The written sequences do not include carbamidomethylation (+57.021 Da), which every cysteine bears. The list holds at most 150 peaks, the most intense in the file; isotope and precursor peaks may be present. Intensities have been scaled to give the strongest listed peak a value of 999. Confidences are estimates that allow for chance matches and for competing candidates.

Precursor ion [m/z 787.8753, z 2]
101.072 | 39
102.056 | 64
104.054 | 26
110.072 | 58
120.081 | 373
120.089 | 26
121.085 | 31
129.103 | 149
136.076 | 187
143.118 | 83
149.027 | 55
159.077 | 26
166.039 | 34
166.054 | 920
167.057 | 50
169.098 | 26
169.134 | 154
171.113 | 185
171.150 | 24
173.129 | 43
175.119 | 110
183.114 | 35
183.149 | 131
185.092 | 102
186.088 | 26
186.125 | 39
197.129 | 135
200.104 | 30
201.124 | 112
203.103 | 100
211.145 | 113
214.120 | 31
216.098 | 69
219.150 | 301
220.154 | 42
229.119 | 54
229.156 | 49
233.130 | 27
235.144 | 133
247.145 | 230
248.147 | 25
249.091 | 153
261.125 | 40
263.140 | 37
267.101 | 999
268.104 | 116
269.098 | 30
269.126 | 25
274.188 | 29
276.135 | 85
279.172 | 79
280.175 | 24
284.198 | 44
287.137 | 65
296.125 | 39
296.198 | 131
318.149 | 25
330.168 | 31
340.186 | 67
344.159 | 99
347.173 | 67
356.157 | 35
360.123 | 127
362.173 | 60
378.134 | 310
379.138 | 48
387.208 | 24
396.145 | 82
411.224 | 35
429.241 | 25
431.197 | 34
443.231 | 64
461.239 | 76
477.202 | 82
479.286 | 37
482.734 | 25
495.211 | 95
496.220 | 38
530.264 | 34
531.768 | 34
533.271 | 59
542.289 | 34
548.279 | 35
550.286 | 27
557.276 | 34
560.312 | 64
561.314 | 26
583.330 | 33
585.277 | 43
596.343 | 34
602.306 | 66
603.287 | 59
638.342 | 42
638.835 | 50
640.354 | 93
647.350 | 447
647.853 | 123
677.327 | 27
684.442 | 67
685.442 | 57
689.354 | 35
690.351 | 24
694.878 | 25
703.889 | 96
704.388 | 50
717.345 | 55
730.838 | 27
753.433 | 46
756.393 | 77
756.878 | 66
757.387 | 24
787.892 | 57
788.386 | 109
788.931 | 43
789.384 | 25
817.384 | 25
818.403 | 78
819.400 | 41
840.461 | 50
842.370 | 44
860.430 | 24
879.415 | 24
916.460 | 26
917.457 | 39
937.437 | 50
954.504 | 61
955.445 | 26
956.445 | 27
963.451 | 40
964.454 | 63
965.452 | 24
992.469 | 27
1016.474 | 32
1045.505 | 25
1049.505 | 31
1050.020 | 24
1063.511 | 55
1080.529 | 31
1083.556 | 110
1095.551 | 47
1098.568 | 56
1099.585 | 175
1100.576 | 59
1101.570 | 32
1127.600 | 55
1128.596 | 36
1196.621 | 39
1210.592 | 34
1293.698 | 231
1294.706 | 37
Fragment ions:
y1 +M[Oxidation]: 166.054
y2 +T: 267.101
y3 +E: 396.145
y4 +V: 495.211
y8: 955.445
b2 +FV: 247.145
b5 +ANT: 533.271
b10: 1080.529
y2-CH4SO: 203.103
y2-H2O: 249.091
y3-H2O: 378.134
y4-H2O: 477.202
y6-H2O: 677.327
y8-H2O: 937.437
b6-NH3: 603.287
b9-H2O: 963.451
b9-NH3: 964.454
b10-NH3: 1063.511
a2: 219.150
internal-VA-CO: 143.118
internal-VA: 171.113
internal-TV-CO: 173.129
internal-TV-H2O: 183.114
internal-SP: 185.092
internal-AN: 186.088
internal-TV: 201.124
internal-NT: 216.098
internal-VE: 229.119
internal-PY-CO: 233.130
internal-PY: 261.125
internal-ANT-H2O: 269.126
internal-ANT: 287.137
internal-VET: 330.168
internal-PYT-H2O: 344.159
internal-PYT: 362.173
internal-PYTV: 461.239
internal-PYTVV: 560.312
internal-PYTVVE: 689.354
E immonium: 102.056
M immonium: 104.054
F immonium: 120.081
Y immonium: 136.076
F immonium+i: 121.085
y1+i: 167.057
a2+i: 220.154
b2+i: 248.147
y2+i: 268.104
y3-H2O+i: 379.138
internal-PYTVV+i: 561.314
y8+i: 956.445
b9-NH3+i: 965.452
First choice: FVANTSPYTVVETM[Oxidation]
Reliability: 98%
Runners-up: n/a
Modified residues: oxidation on M14
Chemical formula: C70H107N15O24S
Cleavages seen: 7 of 13
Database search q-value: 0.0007
Observed mass: 1573.736 Da
Termini: one end was not made by the enzyme
Stretches of unproven order: F1-V2, A3-T5, P7-V10

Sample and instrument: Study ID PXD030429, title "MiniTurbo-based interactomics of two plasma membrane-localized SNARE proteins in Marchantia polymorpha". Sample source (organism): Marchantia polymorpha. Protein cleavage by trypsin. The instrument in this experiment was Q Exactive; ions were fragmented by HCD.